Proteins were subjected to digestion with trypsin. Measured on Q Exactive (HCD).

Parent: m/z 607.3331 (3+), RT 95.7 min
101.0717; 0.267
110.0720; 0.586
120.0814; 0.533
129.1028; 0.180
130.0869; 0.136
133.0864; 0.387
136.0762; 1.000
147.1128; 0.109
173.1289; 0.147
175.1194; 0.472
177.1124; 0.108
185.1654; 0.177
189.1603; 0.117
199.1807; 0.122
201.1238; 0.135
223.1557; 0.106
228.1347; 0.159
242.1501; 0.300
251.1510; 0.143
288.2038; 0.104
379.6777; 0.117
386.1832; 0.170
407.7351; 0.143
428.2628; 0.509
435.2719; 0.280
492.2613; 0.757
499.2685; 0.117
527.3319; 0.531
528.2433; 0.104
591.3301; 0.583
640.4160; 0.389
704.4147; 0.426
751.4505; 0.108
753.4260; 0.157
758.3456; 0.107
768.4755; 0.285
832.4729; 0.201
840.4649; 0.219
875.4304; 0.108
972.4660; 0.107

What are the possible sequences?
{"LNDGQFTVIQLVGM(ox)LR": "almost certain"}

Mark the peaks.
101.0717  Q immonium
120.0814  F immonium
175.1194  y1
228.1347  b2
288.2038  y2
428.2628  y4-CH4SO
492.2613  y4
527.3319  y5-CH4SO
528.2433  b5
591.3301  y5
640.4160  y6-CH4SO
704.4147  y6
758.3456  b7-H2O
768.4755  y7-CH4SO
832.4729  y7
875.4304  b8

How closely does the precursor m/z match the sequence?
Calculated m/z 607.3293 implies an error of +6.2 ppm.

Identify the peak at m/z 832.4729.
m/z 832.4729 corresponds to y7, i.e. the last 7 residues (QLVGMLR), charge 1+.

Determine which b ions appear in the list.
b2, b5 and b8.